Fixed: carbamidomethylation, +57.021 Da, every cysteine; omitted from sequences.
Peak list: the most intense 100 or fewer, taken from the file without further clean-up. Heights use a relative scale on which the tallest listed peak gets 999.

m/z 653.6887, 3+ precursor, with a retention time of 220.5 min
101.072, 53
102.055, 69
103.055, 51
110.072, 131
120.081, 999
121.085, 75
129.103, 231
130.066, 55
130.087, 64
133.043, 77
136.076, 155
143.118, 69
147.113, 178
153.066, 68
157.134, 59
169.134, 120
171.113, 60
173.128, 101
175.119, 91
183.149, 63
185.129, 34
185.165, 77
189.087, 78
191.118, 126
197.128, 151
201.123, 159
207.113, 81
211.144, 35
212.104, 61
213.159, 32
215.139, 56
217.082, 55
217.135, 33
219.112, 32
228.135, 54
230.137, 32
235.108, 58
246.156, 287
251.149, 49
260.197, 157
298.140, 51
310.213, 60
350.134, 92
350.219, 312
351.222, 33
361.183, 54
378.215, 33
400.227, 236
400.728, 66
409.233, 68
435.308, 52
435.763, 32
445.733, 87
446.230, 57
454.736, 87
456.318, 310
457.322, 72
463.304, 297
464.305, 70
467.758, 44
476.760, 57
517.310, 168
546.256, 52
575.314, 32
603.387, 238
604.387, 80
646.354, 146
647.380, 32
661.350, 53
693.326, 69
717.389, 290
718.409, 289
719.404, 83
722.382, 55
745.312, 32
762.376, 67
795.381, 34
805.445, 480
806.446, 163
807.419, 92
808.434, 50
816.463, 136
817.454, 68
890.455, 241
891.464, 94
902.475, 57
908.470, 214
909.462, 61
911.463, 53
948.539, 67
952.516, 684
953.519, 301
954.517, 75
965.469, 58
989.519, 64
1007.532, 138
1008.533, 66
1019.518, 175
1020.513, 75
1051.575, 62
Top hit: LVHLPSCTVFSN[Deamidated]FPVIK
Est. probability: 99%
Modifications: deamidation on N12; Formula: C92H143N21O24S; Calculated mass: 1958.0336 Da; Error: +5.5 ppm; Bonds covered: 12 of 16; Taxon: Homo sapiens; Residues the ladder does not order: L1-V2, P5-C7, P14-V15
Identified fragments: [(110.072, "imm(H)"), (120.081, "imm(F)"), (121.085, "imm(F) isotope"), (129.103, "y1-18"), (130.087, "y1-17"), (133.043, "imm(C(cam))"), (147.113, "y1"), (169.134, "internal PV-28"), (173.128, "internal TV-28"), (183.149, "internal LP-28"), (185.165, "a2"), (197.128, "internal PV"), (201.123, "internal TV"), (207.113, "internal FS-28"), (211.144, "internal LP"), (213.159, "b2"), (235.108, "internal FS"), (251.149, "internal HL"), (260.197, "y2"), (310.213, "internal PVI"), (350.134, "internal FSN[Deamidated]"), (350.219, "b3"), (351.222, "b3 isotope"), (435.308, "a4"), (445.733, "b8-18^2"), (446.230, "b8-18^2 isotope"), (454.736, "b8^2"), (456.318, "y4"), (457.322, "y4 isotope"), (463.304, "b4"), (464.305, "b4 isotope"), (467.758, "y8-18^2"), (476.760, "y8^2"), (603.387, "y5"), (604.387, "y5 isotope"), (718.409, "y6"), (805.445, "y7"), (806.446, "y7 isotope"), (807.419, "b7"), (890.455, "b8-18"), (891.464, "b8-18 isotope"), (908.470, "b8"), (952.516, "y8"), (953.519, "y8 isotope"), (954.517, "y8 2nd isotope"), (989.519, "b9-18"), (1007.532, "b9"), (1008.533, "b9 isotope"), (1051.575, "y9")]

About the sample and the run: The sample under study is from Homo sapiens. Digestion of the proteins employed trypsin. The fragments were produced by HCD.